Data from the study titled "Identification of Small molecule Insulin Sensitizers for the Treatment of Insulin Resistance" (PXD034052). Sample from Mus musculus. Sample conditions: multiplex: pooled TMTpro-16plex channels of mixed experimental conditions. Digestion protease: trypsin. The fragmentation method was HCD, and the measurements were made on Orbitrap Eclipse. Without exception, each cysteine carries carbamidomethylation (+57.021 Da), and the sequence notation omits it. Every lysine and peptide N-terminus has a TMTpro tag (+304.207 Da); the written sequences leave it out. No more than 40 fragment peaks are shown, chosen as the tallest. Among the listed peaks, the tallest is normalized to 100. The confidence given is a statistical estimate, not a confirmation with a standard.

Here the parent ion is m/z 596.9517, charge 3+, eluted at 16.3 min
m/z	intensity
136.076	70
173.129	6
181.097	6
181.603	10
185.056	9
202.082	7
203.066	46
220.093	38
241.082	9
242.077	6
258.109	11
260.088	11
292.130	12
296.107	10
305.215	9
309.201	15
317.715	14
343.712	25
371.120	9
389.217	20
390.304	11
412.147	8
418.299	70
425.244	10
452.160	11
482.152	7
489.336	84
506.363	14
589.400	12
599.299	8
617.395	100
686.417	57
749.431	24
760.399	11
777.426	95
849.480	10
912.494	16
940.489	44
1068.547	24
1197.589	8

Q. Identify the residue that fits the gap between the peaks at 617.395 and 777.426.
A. Difference 160.031, in line with cysteine (C) with carbamidomethylation (residue mass 160.031).

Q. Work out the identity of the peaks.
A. 220.093 is y2 +SN; 418.299 is b1 +L; 489.336 is b2 +A; 617.395 is b3 +Q; 777.426 is b4 +C; 940.489 is b5 +Y; 1068.547 is b6 +Q; 1197.589 is b7 +E; 202.082 is y2-H2O; 203.066 is y2-NH3; 760.399 is b4-NH3; 390.304 is a1; 589.400 is a3; 749.431 is a4; 912.494 is a5; 242.077 is internal GDS-H2O; 258.109 is internal QE; 260.088 is internal GDS; 292.130 is internal YQ; 452.160 is internal QCY; 136.076 is imm. Y; 305.215 is intact tag

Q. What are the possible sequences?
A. LAQCYQEGDSLSN
Chance of being right: 99%

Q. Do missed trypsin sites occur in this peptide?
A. Count: 0.

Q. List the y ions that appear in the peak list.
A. y2.

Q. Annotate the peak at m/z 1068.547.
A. m/z 1068.547 represents b6, namely the first 6 residues (LAQCYQ), charge 1+.